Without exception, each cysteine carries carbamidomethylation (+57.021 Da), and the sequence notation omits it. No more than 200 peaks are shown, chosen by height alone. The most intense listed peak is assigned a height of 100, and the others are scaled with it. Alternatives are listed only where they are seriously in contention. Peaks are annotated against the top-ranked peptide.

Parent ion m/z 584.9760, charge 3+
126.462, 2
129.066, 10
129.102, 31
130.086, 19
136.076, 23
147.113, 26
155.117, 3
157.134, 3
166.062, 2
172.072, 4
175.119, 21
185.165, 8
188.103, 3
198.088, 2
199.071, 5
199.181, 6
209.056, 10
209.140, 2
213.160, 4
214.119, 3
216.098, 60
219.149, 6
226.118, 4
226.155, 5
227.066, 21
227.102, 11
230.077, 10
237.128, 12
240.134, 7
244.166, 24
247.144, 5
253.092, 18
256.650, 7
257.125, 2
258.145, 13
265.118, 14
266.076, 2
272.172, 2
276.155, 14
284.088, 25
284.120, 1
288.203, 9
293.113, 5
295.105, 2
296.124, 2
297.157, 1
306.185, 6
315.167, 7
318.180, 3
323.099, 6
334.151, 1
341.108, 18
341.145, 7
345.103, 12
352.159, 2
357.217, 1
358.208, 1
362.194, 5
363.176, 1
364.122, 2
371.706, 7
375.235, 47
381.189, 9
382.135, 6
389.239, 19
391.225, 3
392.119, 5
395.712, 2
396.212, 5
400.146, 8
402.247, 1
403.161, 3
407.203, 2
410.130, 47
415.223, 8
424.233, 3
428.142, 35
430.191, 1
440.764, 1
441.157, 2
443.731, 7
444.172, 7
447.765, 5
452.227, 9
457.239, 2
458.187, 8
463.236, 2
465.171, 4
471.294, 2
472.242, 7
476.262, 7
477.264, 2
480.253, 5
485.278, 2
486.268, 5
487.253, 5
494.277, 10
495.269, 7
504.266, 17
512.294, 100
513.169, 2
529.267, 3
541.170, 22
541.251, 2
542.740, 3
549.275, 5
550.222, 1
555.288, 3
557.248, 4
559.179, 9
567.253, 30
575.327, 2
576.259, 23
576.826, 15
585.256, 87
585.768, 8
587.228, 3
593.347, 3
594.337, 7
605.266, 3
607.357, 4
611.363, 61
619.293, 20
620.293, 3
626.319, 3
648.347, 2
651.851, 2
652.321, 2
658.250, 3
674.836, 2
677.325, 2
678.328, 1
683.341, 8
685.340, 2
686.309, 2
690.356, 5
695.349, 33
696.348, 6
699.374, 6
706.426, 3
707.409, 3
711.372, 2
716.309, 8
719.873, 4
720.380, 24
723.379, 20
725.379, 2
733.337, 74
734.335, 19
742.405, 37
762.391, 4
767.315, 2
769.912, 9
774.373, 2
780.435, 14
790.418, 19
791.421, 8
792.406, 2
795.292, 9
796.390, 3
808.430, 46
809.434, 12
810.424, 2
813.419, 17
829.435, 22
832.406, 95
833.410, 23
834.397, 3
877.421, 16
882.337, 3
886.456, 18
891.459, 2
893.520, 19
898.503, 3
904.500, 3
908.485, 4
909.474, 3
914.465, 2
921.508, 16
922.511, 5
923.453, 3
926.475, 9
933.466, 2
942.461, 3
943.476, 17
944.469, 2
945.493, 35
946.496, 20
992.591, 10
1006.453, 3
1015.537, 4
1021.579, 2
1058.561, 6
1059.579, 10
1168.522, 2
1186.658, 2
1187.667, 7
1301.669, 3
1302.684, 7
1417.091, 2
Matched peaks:
147.113 → y1 +K
276.155 → y2 +E
389.239 → y3 +L
504.266 → y4 +D
619.293 → y5 +D
733.337 → y6 +N
832.406 → y7 +V
945.493 → y8 +I
1186.658 → y10 +KI
719.873 → y12(2+) +HD
480.253 → y12(3+)
216.098 → b2 +TN
315.167 → b3 +V
452.227 → b4 +H
567.253 → b5 +D
695.349 → b6 +K
808.430 → b7 +I
921.508 → b8 +I
129.102 → y1-H2O
130.086 → y1-NH3
258.145 → y2-H2O
716.309 → y6-NH3
711.372 → y12-NH3(2+)
198.088 → b2-H2O
199.071 → b2-NH3
297.157 → b3-H2O
550.222 → b5-NH3
790.418 → b7-H2O
395.712 → b7-H2O(2+)
188.103 → a2
424.233 → a4
780.435 → a7
893.520 → a8
345.103 → internal NDD
352.159 → internal VHD
381.189 → internal HDK
444.172 → internal VNDD
458.187 → internal NDDL
620.293 → y5 13C
696.348 → b6 13C
734.335 → y6 13C
791.421 → b7-H2O 13C
809.434 → b7 13C
833.410 → y7 13C
922.511 → b8 13C
946.496 → y8 13C
Best hit: TNVHDKIIVNDDLEK, 99%
Mass error: +0.5 ppm; Bonds covered: 13 of 14; Source protein: guanylate kinase (SMACR_01050, A0A8S8ZW15); Residues: 185-199; Neutral mass: 1751.906 Da; Residues whose order the peaks leave open: T1-N2

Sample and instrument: Species: Sordaria macrospora. Proteins were digested with trypsin.